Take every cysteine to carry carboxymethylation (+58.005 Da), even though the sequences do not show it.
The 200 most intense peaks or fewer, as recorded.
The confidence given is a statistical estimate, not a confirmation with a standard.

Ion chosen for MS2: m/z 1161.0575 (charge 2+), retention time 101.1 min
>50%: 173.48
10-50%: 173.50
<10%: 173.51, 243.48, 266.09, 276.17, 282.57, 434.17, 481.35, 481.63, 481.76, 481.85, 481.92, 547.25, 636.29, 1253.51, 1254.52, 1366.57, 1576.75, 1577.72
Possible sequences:
#1 VVIGGFGDPLICDNQVSTGDTR [low, 60%]
#2 other [low, 40%]
Precursor neutral mass: 2320.100 Da
Assignments:
276.17,y2
636.29,y6
1253.51,y11
1254.52,y11 13C
1366.57,y12
1576.75,y14

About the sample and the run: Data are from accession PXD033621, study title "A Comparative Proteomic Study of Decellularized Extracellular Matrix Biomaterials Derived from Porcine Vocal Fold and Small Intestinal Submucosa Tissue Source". Origin (species): Sus scrofa. The proteins underwent trypsin digestion. Instrument | Orbitrap Fusion.